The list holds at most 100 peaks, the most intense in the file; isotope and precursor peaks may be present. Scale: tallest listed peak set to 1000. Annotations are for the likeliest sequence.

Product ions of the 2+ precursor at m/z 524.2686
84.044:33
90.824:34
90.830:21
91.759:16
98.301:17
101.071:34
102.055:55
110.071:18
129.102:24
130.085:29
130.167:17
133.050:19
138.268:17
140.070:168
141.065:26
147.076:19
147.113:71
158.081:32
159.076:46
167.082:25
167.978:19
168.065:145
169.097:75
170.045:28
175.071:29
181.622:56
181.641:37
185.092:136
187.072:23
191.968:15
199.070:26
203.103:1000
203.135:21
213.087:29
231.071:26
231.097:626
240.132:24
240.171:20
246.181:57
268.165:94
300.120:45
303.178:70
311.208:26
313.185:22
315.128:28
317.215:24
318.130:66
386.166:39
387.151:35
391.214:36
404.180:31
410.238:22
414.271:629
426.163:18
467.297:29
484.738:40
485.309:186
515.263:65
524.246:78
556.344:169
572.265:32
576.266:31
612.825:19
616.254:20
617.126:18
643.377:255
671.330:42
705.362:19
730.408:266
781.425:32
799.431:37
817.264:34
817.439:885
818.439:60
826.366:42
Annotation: 84.044 is imm(E-H2O), 102.055 is imm(E), 129.102 is y1-H2O, 130.085 is y1-NH3, 141.065 is int. SA-H2O, 147.076 is int. SS-CO, 147.113 is y1, 159.076 is int. SA, 169.097 is int. AP, 175.071 is int. SS, 203.103 is a2, 213.087 is b2-H2O, 231.097 is b2, 240.132 is int. AAP, 246.181 is y2, 268.165 is int. PAV, 300.120 is b3-H2O, 313.185 is y7-H2O^2, 317.215 is y3, 318.130 is b3, 387.151 is b4-H2O, 414.271 is y4, 485.309 is y5, 515.263 is precursor-H2O^2, 556.344 is y6, 616.254 is b7-H2O, 643.377 is y7, 730.408 is y8, 799.431 is y9-H2O, 817.439 is y9, 818.439 is y9 isotope
Hits:
1) TESSSAAPAVK - 99%
PTMs: none; Monoisotopic mass: 1046.5244 Da; Precursor error: -1.7 ppm; Backbone bonds with an ion: 9 of 10; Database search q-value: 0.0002; Neutral mass: 1046.523 Da; Stretches of unproven order: T1-E2

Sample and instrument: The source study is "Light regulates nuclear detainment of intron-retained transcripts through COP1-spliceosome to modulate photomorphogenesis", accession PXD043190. The sample was prepared from Arabidopsis thaliana. The sample: genotype: DCS3 overexpression (HA tag); treatment: immunoprecipitation bait DCS3 (HA tag). Proteins were cut into peptides with trypsin. Acquisition details: instrument Orbitrap Fusion, fragmentation HCD.